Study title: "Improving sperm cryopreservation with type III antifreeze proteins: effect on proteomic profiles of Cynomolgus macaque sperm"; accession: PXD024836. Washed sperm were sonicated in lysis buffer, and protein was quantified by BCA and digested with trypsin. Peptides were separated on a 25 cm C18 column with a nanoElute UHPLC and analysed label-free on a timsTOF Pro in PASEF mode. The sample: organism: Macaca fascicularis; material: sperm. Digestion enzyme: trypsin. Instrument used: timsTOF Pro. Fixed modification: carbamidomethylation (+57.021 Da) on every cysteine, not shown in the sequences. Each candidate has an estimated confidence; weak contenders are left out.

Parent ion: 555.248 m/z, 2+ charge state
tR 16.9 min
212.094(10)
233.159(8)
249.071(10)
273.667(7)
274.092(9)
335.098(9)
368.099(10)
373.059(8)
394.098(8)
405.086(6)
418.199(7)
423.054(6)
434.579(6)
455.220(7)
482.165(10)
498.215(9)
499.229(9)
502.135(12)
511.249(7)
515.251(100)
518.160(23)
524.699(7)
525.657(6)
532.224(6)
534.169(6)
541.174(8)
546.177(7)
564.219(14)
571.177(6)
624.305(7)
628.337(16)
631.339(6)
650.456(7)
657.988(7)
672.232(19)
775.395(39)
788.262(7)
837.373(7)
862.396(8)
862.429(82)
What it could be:
- SCSFIPNER: 0.99
Calculated mass: 1108.4971 Da
Cleavages seen: 5 of 8
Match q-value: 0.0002
Fragment matches: y4 (515.251), y7 (862.429), y6 (775.395), y5 (628.337), b4 (482.165), b3 (335.098), y3 (418.199)